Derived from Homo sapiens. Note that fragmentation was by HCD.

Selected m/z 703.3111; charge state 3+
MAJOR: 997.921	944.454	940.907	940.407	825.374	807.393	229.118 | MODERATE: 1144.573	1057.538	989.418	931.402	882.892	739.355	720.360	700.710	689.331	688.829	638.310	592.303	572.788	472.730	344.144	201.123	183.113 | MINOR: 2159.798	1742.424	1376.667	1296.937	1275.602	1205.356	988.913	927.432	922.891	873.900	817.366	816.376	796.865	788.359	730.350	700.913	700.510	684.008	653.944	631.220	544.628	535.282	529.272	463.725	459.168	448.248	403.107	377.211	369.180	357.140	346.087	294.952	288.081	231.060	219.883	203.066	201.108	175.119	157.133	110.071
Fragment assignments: y1 = 175.119; y3 = 377.211; y4 = 448.248; y5 = 535.282; y6 = 592.303; y7 = 720.360; y8 = 807.393; y9 = 944.454; y9++ = 472.730; y10 = 1057.538; y10++ = 529.272; y11 = 1144.573; y11++ = 572.788; y12 = 1275.602; y12++ = 638.310; y13 = 1376.667; y13++ = 688.829; y14++ = 739.355; y15++ = 796.865; y16++ = 825.374; y17++ = 882.892; y18++ = 940.407; y19++ = 997.921; b2 = 229.118; b3 = 344.144; b4 = 459.168; b6 = 631.220; y9-NH3 = 927.432; y9-H2O++ = 463.725; y14-H2O++ = 730.350; y15-NH3++ = 788.359; y16-H2O++ = 816.376; y18-H2O++ = 931.402; y19-H2O++ = 988.913; y19-NH3++ = 989.418; a2 = 201.123; internal DD-CO = 203.066; internal DD = 231.060; internal DDG = 288.081; internal DDD = 346.087; internal DDDG = 403.107; immonium H = 110.071; y13++ 13C = 689.331; y18++ 13C = 940.907
Best hit: LDDDGDTTMSLHSQGSATTR
Confidence: very strong
Alternatives: n/a
Modifications: none | Precursor mass error: -0.4 ppm | Backbone bonds with an ion: 18 of 19 | Organism: Homo sapiens | Observed mass: 2106.911 Da | Order not fixed by the main ion series: none